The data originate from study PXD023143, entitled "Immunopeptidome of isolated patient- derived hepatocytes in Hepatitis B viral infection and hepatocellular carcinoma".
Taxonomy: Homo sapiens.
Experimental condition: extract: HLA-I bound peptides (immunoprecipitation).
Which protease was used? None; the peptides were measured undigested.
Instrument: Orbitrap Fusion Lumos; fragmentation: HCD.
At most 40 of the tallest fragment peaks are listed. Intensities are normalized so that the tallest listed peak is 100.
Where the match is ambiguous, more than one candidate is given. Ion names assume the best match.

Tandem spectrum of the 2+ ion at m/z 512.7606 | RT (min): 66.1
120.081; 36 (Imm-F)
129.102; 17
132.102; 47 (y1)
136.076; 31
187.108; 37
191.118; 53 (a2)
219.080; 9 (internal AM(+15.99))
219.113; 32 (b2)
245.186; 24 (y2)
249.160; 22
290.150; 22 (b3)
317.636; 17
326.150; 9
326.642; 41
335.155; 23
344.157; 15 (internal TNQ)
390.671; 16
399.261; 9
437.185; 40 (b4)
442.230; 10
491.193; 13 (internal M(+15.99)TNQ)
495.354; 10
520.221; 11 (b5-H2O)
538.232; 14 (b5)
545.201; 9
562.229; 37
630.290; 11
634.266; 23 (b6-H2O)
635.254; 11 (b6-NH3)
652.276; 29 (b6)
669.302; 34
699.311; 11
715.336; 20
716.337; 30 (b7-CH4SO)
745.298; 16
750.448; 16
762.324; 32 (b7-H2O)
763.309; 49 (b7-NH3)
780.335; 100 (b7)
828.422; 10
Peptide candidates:
1. AFAM(+15.99)TNQIL (confidence 99%)
Molecular formula: C45H73N11O14S
Monoisotopic mass: 1023.5059 Da
Explained intensity: 59%
Cleavages seen: 7 of 8
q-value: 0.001
Protein: Carbamoyl-phosphate synthase [ammonia], mitochondrial (CPS1, P31327)
Residues: 613-621
Organism: Homo sapiens
Order not fixed by the main ion series: A1-F2